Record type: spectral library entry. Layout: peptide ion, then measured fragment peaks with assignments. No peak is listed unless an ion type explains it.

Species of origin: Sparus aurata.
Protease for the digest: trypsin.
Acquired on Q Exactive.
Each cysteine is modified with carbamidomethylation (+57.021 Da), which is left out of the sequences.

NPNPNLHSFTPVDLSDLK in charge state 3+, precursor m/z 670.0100
(147.112,82) (y1)
(184.107,22) (a2)
(195.076,49) (b2-NH3)
(212.102,100) (b2)
(260.195,52) (y2)
(309.118,21) (b3-NH3)
(312.153,20) (int(PVD))
(325.185,24) (int(PNL))
(443.745,28) (y8 2+)
(462.254,22) (y4)
(575.338,24) (y5)
(627.295,26) (int(PVDLSD))
(690.364,39) (y6)
(841.939,34) (y15 2+)
(886.484,94) (y8)
(987.530,20) (y9)
(1221.635,22) (y11)
Certainty: 0.99

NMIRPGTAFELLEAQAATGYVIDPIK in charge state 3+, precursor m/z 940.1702
(199.179,14) (int(LL-CO))
(200.102,25) (int(AQ))
(211.143,18) (int(PI))
(213.086,13) (int(DP))
(215.138,15) (int(EL-CO))
(218.095,13) (a2)
(227.174,14) (int(LL))
(243.133,30) (int(EL))
(246.089,16) (b2)
(258.144,18) (b4 2+)
(277.116,14) (int(FE))
(357.247,98) (y3)
(359.172,13) (b3)
(472.274,54) (y4)
(515.273,28) (b4)
(559.274,61) (b10 2+)
(585.359,25) (y5)
(603.274,13) (int(PGTAFE))
(615.815,59) (b11 2+)
(672.357,25) (b12 2+)
(684.426,20) (y6)
(736.877,21) (b13 2+)
(737.377,24) (b13 2+ isotope)
(772.399,13) (b14 2+)
(841.429,25) (b8)
(847.491,21) (y7)
(871.944,18) (b16 2+)
(904.510,60) (y8)
(988.497,21) (b9)
(1005.557,60) (y9)
(1076.594,98) (y10)
(1117.540,100) (b10)
(1147.630,59) (y11)
(1230.623,71) (b11)
(1258.663,17) (y12-NH3)
(1275.689,24) (y12)
(1315.720,12) (a12)
(1343.710,35) (b12)
(1346.725,23) (y13)
(1347.728,26) (y13 isotope)
(1472.751,30) (b13)
(1475.765,23) (y14)
(1543.789,22) (b14)
Certainty: 0.90